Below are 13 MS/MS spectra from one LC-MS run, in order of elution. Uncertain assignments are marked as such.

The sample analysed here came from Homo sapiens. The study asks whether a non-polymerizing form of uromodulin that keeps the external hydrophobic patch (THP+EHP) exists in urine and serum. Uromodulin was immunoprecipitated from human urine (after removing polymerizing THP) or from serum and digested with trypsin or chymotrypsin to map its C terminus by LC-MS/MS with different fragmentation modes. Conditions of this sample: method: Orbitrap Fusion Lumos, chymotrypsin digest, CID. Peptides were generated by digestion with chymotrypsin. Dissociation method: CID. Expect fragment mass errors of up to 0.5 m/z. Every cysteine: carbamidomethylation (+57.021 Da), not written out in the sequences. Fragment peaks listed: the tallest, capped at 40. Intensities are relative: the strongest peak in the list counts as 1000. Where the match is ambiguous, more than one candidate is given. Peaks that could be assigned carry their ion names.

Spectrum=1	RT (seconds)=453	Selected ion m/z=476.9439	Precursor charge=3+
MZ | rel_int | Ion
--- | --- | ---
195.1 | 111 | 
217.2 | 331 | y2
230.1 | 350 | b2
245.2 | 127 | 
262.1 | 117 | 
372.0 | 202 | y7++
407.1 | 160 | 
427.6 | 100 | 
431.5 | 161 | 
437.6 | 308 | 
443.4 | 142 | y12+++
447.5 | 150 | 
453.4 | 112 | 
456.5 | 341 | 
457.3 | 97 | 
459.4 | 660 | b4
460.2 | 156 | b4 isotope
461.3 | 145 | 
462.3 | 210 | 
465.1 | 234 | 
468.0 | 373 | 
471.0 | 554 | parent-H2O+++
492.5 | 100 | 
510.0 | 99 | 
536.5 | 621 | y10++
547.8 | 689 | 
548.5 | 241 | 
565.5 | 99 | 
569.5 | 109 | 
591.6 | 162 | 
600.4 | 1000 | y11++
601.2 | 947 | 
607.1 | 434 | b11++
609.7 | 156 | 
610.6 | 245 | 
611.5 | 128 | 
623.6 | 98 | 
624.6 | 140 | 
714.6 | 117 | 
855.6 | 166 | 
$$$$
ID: TQKTIDRLAGKPT, probability 90%

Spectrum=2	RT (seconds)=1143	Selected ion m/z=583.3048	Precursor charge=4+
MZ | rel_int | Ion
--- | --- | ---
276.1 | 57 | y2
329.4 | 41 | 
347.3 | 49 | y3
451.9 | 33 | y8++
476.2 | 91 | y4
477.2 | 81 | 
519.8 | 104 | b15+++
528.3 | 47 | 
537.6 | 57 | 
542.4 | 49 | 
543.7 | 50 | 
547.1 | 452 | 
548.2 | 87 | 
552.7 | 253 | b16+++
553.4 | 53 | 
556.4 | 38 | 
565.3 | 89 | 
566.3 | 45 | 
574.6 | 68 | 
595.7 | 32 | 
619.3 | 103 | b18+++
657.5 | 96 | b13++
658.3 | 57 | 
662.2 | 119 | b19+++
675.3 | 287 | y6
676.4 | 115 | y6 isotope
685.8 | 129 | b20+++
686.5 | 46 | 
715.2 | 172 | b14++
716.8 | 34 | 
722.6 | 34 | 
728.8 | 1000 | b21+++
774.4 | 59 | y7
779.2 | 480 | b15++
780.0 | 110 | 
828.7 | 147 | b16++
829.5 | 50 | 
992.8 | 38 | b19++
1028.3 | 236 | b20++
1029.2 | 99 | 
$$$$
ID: LREGKQVGSGVTTDQVQAEAKE, probability 90%

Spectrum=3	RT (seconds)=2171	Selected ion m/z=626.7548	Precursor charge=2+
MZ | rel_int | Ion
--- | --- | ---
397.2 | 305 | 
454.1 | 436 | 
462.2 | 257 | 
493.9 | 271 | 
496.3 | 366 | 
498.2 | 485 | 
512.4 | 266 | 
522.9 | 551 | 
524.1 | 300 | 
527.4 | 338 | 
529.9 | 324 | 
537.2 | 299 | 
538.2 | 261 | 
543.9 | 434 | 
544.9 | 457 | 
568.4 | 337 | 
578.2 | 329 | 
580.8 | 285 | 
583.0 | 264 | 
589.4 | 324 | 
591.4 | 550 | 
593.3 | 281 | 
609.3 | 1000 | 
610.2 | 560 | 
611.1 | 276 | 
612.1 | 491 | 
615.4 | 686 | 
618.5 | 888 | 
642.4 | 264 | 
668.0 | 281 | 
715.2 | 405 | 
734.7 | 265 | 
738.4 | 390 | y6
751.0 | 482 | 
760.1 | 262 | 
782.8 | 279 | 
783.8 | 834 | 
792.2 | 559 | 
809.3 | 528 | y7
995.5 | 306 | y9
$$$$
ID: SAVGEASICEDD, probability 65%

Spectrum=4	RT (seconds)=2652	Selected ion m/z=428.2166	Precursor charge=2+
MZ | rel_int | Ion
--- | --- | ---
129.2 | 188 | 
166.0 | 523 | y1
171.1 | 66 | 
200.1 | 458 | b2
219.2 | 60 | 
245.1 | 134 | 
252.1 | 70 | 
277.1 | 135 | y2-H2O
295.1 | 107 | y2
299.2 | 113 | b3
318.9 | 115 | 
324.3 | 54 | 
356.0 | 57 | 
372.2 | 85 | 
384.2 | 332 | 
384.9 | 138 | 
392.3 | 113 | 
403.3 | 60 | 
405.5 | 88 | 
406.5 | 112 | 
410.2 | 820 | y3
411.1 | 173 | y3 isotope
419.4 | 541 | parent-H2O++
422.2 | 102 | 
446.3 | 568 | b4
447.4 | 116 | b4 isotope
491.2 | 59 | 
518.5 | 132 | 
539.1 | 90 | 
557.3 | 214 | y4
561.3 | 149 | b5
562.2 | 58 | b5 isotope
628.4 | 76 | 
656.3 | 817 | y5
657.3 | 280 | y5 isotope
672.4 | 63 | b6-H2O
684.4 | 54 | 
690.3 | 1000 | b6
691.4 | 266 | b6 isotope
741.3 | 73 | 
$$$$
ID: AKVFDEF, probability 99%

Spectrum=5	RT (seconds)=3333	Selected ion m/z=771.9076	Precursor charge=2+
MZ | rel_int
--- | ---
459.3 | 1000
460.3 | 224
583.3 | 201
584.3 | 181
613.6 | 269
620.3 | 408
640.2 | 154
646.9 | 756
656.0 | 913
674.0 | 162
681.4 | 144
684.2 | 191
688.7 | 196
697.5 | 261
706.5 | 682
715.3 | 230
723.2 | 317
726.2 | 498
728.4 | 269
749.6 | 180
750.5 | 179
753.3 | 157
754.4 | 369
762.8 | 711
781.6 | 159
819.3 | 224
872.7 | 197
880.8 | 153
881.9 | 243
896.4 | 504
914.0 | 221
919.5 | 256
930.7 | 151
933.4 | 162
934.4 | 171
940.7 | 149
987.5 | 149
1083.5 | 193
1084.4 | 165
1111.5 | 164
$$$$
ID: not identified

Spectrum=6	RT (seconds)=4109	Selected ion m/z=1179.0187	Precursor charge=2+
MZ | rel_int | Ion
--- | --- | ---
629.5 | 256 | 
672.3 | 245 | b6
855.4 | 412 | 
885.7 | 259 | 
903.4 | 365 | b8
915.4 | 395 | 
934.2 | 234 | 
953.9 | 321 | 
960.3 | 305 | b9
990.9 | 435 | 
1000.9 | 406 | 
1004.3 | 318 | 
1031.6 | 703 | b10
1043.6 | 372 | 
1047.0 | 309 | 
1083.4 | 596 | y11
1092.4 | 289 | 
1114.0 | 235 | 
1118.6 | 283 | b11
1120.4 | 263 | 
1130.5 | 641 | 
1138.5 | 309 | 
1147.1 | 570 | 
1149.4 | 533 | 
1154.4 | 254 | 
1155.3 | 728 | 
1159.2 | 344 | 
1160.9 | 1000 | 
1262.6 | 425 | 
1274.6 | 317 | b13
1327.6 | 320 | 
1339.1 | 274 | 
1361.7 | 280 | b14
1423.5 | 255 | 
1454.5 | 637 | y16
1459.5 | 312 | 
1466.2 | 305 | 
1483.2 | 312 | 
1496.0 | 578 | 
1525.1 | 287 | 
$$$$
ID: IKDAMICAGASGVSSCM(ox)GDSGGPL, probability 90%

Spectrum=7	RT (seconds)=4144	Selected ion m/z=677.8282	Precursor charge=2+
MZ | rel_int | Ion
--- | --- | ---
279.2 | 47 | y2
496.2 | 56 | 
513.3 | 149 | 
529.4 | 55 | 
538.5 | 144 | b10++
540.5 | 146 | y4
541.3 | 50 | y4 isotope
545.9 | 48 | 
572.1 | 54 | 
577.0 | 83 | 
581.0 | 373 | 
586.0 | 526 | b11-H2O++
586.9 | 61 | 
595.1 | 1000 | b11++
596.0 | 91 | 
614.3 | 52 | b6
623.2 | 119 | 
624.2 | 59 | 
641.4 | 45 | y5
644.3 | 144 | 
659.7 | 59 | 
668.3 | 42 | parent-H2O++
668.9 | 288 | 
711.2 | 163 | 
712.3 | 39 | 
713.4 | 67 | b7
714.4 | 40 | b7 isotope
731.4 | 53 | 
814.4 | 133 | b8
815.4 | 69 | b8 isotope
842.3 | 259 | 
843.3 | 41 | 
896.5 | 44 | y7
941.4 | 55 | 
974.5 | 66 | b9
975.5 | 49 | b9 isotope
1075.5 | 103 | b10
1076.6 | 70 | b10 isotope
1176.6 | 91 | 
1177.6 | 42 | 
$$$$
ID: GGEDVRVTCTLF with an M+1 precursor, probability 99%

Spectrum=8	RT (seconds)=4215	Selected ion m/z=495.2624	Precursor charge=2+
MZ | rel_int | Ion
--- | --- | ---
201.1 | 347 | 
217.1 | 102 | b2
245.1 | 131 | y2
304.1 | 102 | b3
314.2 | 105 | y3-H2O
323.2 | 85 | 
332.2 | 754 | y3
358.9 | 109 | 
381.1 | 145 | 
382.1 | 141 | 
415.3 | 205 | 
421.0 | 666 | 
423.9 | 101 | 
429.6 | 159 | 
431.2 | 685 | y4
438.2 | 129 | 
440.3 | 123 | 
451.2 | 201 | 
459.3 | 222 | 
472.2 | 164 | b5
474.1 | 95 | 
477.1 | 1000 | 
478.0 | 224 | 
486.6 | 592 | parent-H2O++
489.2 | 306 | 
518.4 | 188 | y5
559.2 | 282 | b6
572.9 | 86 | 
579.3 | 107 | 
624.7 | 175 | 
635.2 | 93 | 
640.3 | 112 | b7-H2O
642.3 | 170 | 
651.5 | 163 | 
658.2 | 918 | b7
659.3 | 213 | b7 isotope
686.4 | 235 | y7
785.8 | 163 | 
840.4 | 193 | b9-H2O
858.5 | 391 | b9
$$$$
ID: SESPASVSIL, probability 99%

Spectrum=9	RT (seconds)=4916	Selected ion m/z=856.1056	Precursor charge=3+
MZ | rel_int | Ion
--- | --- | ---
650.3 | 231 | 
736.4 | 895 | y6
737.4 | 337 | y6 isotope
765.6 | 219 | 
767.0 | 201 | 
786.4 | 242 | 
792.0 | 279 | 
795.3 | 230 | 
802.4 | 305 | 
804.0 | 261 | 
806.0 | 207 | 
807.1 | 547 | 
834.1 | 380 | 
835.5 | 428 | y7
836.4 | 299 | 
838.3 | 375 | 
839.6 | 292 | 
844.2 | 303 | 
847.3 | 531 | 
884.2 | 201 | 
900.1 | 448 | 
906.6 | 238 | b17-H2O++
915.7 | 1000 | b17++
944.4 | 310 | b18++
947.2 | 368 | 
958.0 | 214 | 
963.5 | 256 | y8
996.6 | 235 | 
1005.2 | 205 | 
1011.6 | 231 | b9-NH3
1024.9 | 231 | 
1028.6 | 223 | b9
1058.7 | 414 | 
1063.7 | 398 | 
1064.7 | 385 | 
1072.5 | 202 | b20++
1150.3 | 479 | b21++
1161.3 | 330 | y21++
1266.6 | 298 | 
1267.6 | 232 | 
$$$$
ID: IMAIEQTIKSGSDEVQVGQQRTF with an M+1 precursor, probability 70%; IMAIEQTIKSGSDEVQ(deam)VGQQRTF, probability 5%

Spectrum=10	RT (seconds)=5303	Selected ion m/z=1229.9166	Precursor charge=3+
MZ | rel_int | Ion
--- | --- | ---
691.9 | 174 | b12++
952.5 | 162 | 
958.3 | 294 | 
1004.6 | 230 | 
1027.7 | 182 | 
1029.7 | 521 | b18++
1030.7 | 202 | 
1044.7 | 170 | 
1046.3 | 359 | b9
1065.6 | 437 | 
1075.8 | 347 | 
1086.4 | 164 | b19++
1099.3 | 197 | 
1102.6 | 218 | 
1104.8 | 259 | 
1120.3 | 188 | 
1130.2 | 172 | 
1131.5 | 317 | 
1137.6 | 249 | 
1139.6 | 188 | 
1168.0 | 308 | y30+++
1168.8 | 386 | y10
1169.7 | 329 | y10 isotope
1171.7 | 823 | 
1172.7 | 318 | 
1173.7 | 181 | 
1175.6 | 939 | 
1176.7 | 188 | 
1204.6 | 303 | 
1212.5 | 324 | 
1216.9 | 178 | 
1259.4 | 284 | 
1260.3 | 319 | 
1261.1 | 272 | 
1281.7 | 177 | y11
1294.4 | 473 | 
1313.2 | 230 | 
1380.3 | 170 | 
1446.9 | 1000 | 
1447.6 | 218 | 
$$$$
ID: AN(deam)CSVRQQTQHAVEGDCDIHVLKQDGQFSVLF, probability 20%; ANCSVRQQTQ(deam)HAVEGDCDIHVLKQDGQFSVLF, probability 10%; ANCSVRQ(deam)QTQHAVEGDCDIHVLKQDGQFSVLF, probability 10%; ANCSVRQQ(deam)TQHAVEGDCDIHVLKQDGQFSVLF, probability 10%
Same sequence; the site is what is uncertain.

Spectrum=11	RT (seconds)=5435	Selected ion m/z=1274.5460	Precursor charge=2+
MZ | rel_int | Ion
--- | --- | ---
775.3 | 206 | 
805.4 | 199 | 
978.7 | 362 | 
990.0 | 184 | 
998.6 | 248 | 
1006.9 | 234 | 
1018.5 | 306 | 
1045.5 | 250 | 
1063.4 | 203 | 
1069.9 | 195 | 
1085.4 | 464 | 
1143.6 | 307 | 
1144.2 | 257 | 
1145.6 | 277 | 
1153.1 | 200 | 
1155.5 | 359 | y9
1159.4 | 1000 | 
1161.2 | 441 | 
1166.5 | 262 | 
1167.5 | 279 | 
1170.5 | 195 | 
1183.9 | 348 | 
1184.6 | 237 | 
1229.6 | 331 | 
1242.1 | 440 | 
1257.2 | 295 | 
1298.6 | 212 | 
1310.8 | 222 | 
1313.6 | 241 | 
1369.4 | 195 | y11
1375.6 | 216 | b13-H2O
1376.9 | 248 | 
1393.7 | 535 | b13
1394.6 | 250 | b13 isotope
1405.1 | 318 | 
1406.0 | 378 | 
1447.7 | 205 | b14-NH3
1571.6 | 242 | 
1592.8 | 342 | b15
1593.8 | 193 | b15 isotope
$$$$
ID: IQ(deam)SVSCTGTEDTLAQCEQEEVY, probability 30%

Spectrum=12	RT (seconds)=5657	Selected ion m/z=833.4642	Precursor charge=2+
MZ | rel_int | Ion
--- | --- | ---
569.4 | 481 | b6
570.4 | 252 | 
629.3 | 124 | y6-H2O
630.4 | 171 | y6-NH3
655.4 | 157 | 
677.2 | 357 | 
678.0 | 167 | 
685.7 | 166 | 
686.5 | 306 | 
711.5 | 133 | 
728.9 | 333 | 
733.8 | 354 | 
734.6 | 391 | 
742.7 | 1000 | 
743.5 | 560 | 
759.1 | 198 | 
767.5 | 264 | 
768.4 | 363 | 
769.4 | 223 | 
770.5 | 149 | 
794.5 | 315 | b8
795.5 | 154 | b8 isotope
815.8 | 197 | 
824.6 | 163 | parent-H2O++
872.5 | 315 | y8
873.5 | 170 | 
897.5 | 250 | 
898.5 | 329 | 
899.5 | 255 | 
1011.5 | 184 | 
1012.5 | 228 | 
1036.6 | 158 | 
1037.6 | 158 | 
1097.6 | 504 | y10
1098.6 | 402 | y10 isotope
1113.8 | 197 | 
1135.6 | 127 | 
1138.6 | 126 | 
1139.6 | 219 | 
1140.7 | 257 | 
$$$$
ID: NAAKALPQPQN(deam)VTSLL, probability 55%; NAAKALPQPQ(deam)NVTSLL, probability 20%
Same sequence; the site is what is uncertain.

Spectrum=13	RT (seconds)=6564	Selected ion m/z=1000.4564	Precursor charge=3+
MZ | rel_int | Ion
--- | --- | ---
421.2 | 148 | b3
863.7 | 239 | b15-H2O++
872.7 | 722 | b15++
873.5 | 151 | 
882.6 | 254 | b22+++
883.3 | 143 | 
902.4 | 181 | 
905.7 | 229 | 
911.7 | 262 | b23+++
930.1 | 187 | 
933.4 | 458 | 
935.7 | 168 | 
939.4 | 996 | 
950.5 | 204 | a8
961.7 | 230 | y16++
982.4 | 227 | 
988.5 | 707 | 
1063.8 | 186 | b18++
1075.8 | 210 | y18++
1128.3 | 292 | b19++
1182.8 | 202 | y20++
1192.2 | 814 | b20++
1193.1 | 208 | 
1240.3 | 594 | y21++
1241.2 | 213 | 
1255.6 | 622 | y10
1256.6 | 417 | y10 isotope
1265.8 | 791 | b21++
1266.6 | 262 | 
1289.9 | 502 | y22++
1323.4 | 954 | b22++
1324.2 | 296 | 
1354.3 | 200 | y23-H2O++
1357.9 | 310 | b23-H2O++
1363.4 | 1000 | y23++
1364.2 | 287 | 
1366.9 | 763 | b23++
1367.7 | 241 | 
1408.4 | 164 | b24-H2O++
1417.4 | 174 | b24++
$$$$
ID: SWFVDDVEVHTAQTQPREEQFN(deam)STF with an M+1 precursor, probability 80%